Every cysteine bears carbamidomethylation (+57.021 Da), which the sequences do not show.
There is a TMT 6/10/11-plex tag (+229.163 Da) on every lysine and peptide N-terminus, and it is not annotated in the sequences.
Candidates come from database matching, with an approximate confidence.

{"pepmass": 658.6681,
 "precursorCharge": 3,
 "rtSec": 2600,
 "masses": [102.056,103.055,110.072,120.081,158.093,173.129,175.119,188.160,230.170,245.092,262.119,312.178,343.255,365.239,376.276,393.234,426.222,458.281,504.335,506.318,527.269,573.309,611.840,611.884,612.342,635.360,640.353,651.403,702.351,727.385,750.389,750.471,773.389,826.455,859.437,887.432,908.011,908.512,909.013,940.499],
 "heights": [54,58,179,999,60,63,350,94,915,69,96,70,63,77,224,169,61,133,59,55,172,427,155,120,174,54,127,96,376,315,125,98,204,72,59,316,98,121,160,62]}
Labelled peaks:
- 175.119: y1
- 312.178: y2
- 426.222: y3
- 527.269: y4
- 640.353: y5
- 727.385: y6
- 826.455: y7
- 940.499: y8
- 343.255: b1
- 458.281: b2
- 573.309: b3
- 702.351: b4
- 773.389: b5
- 887.432: b6
- 158.093: y1-NH3
- 859.437: a6
- 262.119: int NF
- 110.072: Imm-H
- 120.081: Imm-F
- 230.170: cleaved tag
ID: LDDQ[+0.9840]ANFNVSLTNHR
Reliability: near certain, 99%
Theoretical neutral mass: 1972.9806 Da; From protein: Titin (Ttn, A2ASS6); Protein positions: 14492-14506; Taxon: Mus musculus; Order taken from the database: none

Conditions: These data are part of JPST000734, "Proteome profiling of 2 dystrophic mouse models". The biological source of the sample is Mus musculus. Recorded for this sample: strain: C57BL/6 background; material: tibialis anterior muscle; health: mixed: healthy and Duchenne muscular dystrophy models; time: 16 weeks of age; multiplexed genotypes: wild type, mdx, mdx52 (3 mice each); fraction: IEF fraction 55. Enzyme: trypsin. These are HCD spectra acquired on Q Exactive.